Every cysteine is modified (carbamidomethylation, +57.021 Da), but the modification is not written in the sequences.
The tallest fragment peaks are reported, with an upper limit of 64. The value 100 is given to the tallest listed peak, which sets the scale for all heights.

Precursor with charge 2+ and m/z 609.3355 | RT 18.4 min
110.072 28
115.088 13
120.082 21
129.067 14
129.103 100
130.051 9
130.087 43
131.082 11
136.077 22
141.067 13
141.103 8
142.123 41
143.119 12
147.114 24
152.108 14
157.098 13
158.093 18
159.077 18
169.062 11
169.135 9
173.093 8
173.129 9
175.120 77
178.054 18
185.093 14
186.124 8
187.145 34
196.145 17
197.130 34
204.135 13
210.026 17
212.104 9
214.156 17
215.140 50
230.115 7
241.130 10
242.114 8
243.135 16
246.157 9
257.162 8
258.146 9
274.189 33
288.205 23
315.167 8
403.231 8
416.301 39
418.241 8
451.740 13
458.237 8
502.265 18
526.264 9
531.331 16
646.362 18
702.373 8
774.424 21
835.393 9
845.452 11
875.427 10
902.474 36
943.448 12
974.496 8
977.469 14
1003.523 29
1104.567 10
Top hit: ITTGAQDDLRK
Estimated confidence: 0.90
Lower-ranked matches: nothing close
Modified residues: none; Theoretical neutral mass: 1216.6412 Da; Precursor mass error: +12.5 ppm; Explained intensity: 42%; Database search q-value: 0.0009; Protein match: Mitochondrial inner membrane m-AAA protease component AFG3L2 (AFG3L2, Q9Y4W6); Taxon: Homo sapiens; Order taken from the database: A5-Q6, L9-R10
Ions assigned:
| m/z | ion |
|---|---|
| 129.10 | y1-18 |
| 130.09 | y1-17 |
| 147.11 | y1 |
| 187.15 | a2 |
| 197.13 | b2-18 |
| 212.10 | TGA-18 internal |
| 215.14 | b2 |
| 230.12 | TGA internal |
| 315.17 | y5-17^2 |
| 416.30 | y3 |
| 451.74 | y8^2 |
| 502.27 | y9^2 |
| 531.33 | y4 |
| 646.36 | y5 |
| 845.45 | y7 |
| 902.47 | y8 |
| 1003.52 | y9 |
| 1104.57 | y10 |

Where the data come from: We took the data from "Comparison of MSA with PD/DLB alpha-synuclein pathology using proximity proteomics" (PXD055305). The sample comes from Homo sapiens. The sample: material: post-mortem brain sections (striatum and midbrain, pooled); extract: streptavidin bead capture of BAR-biotinylated proteins. Protein digestion was performed with trypsin. The mass spectrometer used was Orbitrap Fusion, with HCD as the fragmentation method.